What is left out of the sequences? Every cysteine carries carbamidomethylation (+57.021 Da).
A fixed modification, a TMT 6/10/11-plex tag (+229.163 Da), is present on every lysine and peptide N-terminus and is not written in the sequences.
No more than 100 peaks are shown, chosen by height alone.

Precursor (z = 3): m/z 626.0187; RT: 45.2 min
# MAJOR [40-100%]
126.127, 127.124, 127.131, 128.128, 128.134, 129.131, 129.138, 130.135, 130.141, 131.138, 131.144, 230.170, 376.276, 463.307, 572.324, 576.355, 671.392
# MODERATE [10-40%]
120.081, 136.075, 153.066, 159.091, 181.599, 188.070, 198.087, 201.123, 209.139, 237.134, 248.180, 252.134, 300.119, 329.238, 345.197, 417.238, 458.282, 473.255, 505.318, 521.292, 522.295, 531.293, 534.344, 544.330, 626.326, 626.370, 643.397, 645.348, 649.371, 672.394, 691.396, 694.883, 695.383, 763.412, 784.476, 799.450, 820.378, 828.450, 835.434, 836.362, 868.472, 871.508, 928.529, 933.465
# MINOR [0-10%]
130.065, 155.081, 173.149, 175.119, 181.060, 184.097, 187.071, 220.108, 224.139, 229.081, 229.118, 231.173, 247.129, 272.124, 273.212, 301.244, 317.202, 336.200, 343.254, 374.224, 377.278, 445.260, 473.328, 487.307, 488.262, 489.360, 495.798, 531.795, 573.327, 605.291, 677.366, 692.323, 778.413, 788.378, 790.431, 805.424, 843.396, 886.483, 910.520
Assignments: 376.276 y_1 +K, 463.307 y_2 +S, 534.344 y_3 +A, 649.371 y_4 +D, 778.413 y_5 +E, 835.434 y_6 +G, 329.238 b_1 +V, 458.282 b_2 +E, 572.324 b_3 +N, 671.392 b_4 +V, 784.476 b_5 +L, 871.508 b_6 +S, 928.529 b_7 +G, 910.520 b_7-H2O, 301.244 a_1, 544.330 a_3, 643.397 a_4, 230.170 intact tag, 126.127 reporter, 127.124 reporter, 127.131 reporter, 128.128 reporter, 128.134 reporter, 129.131 reporter, 129.138 reporter, 130.135 reporter, 130.141 reporter, 131.138 reporter, 131.144 reporter, 231.173 intact tag isotope, 377.278 y_1 isotope, 573.327 b_3 isotope, 672.394 b_4 isotope
Proposed peptide: VENVLSGLGEDASK
Certainty: 0.99
Modifications: only the fixed ones | Molecular formula: C75[13C]8H140N18[15N]2O28 | Calculated mass: 1875.0355 Da | Mass error: -0.7 ppm | Protein: Shroom family member 3 (Shroom3, A0ABK0LXV9) | Precursor neutral mass: 1875.034 Da | Stretches of unproven order: none

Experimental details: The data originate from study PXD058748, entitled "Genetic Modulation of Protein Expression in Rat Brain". The sample analysed here came from Rattus norvegicus. Conditions of this sample: material: whole brain. Proteolytic enzyme: trypsin. Acquisition details: instrument Orbitrap Fusion, fragmentation HCD.